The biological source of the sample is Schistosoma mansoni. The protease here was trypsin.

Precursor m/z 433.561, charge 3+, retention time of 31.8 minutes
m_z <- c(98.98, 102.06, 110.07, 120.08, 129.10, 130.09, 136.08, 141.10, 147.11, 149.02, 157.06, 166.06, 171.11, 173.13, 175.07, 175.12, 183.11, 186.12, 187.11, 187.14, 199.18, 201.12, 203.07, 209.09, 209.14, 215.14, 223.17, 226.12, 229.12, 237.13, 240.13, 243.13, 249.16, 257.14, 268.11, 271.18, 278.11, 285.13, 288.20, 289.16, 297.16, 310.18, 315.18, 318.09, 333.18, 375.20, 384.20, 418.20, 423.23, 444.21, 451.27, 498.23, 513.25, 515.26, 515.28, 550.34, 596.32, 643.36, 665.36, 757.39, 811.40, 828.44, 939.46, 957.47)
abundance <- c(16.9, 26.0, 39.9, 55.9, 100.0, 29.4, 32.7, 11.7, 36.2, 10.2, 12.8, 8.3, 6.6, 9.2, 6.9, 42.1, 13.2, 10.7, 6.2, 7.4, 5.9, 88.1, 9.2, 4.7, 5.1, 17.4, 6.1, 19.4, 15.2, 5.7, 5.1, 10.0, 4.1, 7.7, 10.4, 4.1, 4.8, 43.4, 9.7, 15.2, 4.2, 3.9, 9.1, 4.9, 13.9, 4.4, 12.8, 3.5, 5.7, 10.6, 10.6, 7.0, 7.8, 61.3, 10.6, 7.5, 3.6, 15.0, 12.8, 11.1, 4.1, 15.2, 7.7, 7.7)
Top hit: DLLEANKPENR, 99%
Elemental formula: C54H91N17O20
Matched intensity: 32%
Organism: Schistosoma mansoni
Observed mass: 1297.661 Da
Fragment assignments: 102.06 (Imm-E), 175.12 (y(1)), 201.12 (a(2)), 229.12 (b(2)), 289.16 (y(2)), 384.20 (b(7)-NH3++), 418.20 (y(3)), 498.23 (y(4)-NH3), 515.26 (y(4)), 643.36 (y(5)), 757.39 (y(6)), 811.40 (y(7)-NH3), 828.44 (y(7)), 939.46 (y(8)-H2O), 957.47 (y(8))